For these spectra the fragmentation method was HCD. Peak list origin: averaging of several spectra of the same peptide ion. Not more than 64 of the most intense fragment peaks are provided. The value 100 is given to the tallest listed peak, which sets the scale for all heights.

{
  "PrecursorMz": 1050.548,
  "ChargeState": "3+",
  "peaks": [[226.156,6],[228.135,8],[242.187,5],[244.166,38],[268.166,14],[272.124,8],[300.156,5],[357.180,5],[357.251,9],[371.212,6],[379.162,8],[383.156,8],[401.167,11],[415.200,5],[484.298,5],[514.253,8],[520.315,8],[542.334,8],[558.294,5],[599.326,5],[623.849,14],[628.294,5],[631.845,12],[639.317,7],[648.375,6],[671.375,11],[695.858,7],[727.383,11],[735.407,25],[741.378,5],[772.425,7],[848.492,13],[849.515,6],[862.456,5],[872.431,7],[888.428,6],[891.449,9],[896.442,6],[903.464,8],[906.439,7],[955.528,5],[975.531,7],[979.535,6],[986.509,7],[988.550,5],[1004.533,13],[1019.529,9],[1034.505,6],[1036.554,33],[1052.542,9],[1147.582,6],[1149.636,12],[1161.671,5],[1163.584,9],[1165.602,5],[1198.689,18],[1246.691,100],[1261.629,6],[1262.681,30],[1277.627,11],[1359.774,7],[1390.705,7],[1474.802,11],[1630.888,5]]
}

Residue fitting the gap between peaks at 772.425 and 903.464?
That is a gap of 131.039, so it matches methionine (M) (residue mass 131.040).

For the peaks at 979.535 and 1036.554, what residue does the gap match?
A gap of 57.019 fits glycine (G), residue mass 57.021.

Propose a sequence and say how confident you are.
IKNSVETMM(ox)VNLEGVEIPLGMISQYLPK (0.90); or IKNSVETM(ox)MVNLEGVEIPLGMISQYLPK (0.10)

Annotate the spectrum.
y11 1246.69
y2 244.17
y9 1036.55
y6 735.41
y11^2 623.85
internal PLG 268.17
y7 848.49
y10 1149.64
b6 671.38
y9-NH3 1019.53
y3 357.25
b5 542.33
internal SQY 379.16
internal NL 228.14
b8 903.46
y4 520.32
b7 772.43
b9-CH4SO 986.51
y12 1359.77
y2-H2O 226.16
y8 979.54
y5 648.38
internal PLGMIS 599.33
internal NLE 357.18
b2 242.19
internal LEG 300.16

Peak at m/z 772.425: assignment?
m/z 772.425 is due to b7, that is, the first 7 residues (IKNSVET), charge 1+.

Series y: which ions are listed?
y2, y3, y4, y5, y6, y7, y8, y9, y10, y11 and y12.

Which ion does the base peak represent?
The ion at m/z 1246.691 is y11, corresponding to the last 11 residues (PLGMISQYLPK), charge 1+.